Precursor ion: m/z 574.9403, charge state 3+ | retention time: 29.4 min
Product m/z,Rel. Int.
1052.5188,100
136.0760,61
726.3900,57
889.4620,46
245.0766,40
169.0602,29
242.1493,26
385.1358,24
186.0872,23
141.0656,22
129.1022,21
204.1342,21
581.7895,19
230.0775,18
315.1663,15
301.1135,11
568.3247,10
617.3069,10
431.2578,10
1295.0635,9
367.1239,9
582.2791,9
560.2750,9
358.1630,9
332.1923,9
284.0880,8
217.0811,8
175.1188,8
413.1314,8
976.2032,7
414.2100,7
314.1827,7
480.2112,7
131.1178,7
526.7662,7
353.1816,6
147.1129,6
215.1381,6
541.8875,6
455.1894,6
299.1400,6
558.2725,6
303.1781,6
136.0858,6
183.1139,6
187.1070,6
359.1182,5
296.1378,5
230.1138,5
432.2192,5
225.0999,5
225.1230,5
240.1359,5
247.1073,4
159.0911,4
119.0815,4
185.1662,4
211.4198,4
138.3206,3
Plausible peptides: no confident match

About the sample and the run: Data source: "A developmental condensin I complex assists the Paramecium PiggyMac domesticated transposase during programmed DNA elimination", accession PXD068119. The sample was prepared from Paramecium tetraurelia. The study asks how the Paramecium PiggyMac (Pgm) domesticated transposase and its PgmL partners are targeted during programmed DNA elimination. Proximity labelling proteomes of Pgm and PgmL4a revealed condensin I subunits, and immunoprecipitations of a developmental condensin tested its physical links to the cleavage machinery. The proteins underwent trypsin digestion. The spectra were recorded on timsTOF Pro 2.